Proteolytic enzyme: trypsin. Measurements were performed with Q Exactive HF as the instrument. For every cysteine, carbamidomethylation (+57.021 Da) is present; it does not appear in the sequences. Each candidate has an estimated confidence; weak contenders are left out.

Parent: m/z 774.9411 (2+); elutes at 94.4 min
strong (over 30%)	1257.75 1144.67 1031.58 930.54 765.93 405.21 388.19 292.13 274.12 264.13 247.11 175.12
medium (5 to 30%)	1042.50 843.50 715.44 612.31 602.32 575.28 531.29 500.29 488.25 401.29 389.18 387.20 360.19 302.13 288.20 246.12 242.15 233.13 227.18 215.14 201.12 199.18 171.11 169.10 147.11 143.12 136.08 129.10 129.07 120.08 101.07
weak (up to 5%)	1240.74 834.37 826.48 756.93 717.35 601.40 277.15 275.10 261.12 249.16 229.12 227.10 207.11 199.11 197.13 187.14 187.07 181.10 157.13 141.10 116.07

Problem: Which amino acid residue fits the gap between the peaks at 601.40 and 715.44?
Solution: Observed 114.04, residue mass 114.04, matched to asparagine (N).

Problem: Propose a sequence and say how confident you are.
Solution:
1. QYILTSQNSLIIR (prob. 99%)

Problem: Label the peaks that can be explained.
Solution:
175.12	y1+
288.20	y2+
401.29	y3+
601.40	y5+
715.44	y6+
843.50	y7+
930.54	y8+
1031.58	y9+
1144.67	y10+
1257.75	y11+
292.13	b2+
405.21	b3+
826.48	y7-NH3+
1240.74	y11-NH3+
274.12	b2-H2O+
275.10	b2-NH3+
387.20	b3-H2O+
388.19	b3-NH3+
500.29	b4-H2O+
602.32	b5-NH3+
101.07	a1+
264.13	a2+
765.93	precursor-H2O++
187.14	internal-LT-CO
197.13	internal-LT-H2O
199.18	internal-IL-CO
201.12	internal-SL
215.14	internal-LT
227.18	internal-IL
249.16	internal-YI-CO
277.15	internal-YI
136.08	imm Y

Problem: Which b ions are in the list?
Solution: b2 and b3.

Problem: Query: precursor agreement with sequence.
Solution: The m/z should be 774.9408 in theory, so the error is +0.3 ppm.